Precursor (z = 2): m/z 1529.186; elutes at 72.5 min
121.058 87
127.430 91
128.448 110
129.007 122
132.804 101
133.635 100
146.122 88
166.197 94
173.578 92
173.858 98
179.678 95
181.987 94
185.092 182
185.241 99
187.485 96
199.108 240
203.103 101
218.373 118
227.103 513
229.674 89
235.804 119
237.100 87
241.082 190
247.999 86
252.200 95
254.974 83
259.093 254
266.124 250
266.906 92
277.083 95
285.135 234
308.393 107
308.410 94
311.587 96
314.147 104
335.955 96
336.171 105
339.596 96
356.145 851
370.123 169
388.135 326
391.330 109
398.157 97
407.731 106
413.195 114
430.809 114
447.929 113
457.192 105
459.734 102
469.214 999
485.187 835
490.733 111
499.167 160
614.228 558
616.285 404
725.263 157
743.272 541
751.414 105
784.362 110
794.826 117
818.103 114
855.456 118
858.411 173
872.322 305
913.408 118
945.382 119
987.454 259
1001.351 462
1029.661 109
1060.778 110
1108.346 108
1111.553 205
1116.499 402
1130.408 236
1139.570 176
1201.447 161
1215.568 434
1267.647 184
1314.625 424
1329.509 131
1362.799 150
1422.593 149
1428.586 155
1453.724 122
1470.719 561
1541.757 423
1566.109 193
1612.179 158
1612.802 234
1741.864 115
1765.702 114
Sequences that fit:
1. TTIPEEEEEEEEAAGVVVEEELFHQQG [90%]
Intensity explained: 45%
Backbone bonds with an ion: 11 of 26
Taxon: Homo sapiens
Measured neutral mass: 3056.357 Da
Residues the ladder does not order: I3-E12, G15-V16, E21-L22, H24-G27
What each peak is: 185.092 [b2-H2O], 203.103 [b2], 314.147 [y3-H2O], 356.145 [internal PEE], 370.123 [internal EEE-H2O], 388.135 [internal EEE], 413.195 [internal FHQ], 469.214 [y4], 485.187 [internal PEEE], 614.228 [internal PEEEE], 616.285 [y5], 743.272 [internal PEEEEE], 858.411 [y7], 987.454 [y8], 1116.499 [y9], 1215.568 [y10], 1314.625 [y11], 1470.719 [y13], 1541.757 [y14], 1612.802 [y15]

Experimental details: Taxonomy: Homo sapiens. Sample conditions: clinical group: histologically normal; time: fetal; material: ovary; extract: basic reversed-phase peptide fractionation; method: basic reversed-phase fractionation, LTQ Orbitrap Elite; fraction: 24. The experiment used HCD for fragmentation.